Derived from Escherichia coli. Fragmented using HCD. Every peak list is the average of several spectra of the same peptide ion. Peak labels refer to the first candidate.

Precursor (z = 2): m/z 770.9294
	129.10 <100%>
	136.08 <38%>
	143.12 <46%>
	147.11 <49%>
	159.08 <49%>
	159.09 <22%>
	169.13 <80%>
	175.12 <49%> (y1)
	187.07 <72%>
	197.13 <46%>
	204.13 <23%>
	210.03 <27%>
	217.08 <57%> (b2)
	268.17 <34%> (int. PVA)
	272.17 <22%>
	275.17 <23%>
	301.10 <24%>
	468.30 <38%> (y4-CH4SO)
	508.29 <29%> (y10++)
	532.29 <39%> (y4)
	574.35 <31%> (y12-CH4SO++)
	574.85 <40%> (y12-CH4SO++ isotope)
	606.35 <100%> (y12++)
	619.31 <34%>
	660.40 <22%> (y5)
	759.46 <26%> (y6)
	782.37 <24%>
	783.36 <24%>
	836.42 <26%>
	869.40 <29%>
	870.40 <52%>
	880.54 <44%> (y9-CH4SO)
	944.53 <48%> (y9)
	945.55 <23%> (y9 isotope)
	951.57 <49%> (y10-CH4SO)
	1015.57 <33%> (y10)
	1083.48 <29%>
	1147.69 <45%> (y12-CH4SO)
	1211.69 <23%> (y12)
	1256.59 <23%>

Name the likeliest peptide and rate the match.
1. TDIPVAGGAVKPLM(+15.99)R | firm

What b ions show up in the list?
b2.

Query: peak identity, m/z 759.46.
m/z 759.46 is due to y6, that is, the last 6 residues (VKPLMR), charge 1+.

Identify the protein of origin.
Pyrimidine-specific ribonucleoside hydrolase RihA (rihA, P41409), residues 59 to 73.

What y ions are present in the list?
y1, y4, y5, y6, y9, y10 and y12.